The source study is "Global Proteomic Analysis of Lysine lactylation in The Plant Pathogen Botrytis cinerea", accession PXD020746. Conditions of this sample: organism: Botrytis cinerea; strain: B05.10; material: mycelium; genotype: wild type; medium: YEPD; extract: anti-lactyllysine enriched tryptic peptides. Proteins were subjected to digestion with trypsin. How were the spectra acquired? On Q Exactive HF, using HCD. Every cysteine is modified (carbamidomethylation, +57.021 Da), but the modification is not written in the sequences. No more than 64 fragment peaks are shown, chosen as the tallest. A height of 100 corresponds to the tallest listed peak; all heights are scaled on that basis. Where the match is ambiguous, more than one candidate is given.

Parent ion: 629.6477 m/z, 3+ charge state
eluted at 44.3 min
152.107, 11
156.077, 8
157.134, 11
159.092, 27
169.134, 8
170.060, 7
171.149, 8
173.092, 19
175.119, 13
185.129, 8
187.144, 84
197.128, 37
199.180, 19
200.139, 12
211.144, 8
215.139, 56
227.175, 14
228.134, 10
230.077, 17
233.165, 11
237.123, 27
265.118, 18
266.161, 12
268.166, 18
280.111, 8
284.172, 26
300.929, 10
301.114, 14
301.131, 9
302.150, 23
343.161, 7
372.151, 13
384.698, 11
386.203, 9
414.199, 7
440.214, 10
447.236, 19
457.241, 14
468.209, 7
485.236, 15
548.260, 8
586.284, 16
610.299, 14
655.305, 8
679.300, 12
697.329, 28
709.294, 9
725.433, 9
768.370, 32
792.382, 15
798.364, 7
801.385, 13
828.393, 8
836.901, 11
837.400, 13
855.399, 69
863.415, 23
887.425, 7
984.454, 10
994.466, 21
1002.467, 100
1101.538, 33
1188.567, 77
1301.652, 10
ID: ITAADNLSVFSASYYHK [99%]
Mods: none | Chemical formula: C86H127N21O27 | Mass error: +0.1 ppm | Bond coverage: 13 of 16 | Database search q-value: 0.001 | Observed mass: 1885.921 Da | Peptide ends: one end was not made by the enzyme | Residues whose order the peaks leave open: A4-N6, H16-K17
Matched peaks:
| m/z | ion |
|---|---|
| 1002.467 | y8 |
| 187.144 | a2 |
| 1188.567 | y10 |
| 855.399 | y7 |
| 215.139 | b2 |
| 197.128 | b2-18 |
| 1101.538 | y9 |
| 768.370 | y6 |
| 697.329 | y5 |
| 284.172 | y2 |
| 447.236 | y3 |
| 173.092 | int(TA) |
| 268.166 | b3-18 |
| 230.077 | int(DN) |
| 586.284 | b6 |
| 792.382 | y14-18^2+ |
| 301.114 | int(ADN) |
| 610.299 | y4 |
| 837.400 | y15^2+ M+1 |
| 801.385 | y14^2+ |
| 372.151 | int(AADN) |
| 266.161 | y2-18 |
| 200.139 | int(NL-28) |
| 836.901 | y15^2+ |
| 1301.652 | y11 |
| 984.454 | y8-18 |
| 228.134 | int(NL) |
| 301.131 | int(YH) |
| 828.393 | y15-17^2+ |
| 343.161 | int(DNL) |
| 887.425 | y16^2+ |
| 414.199 | int(ADNL) |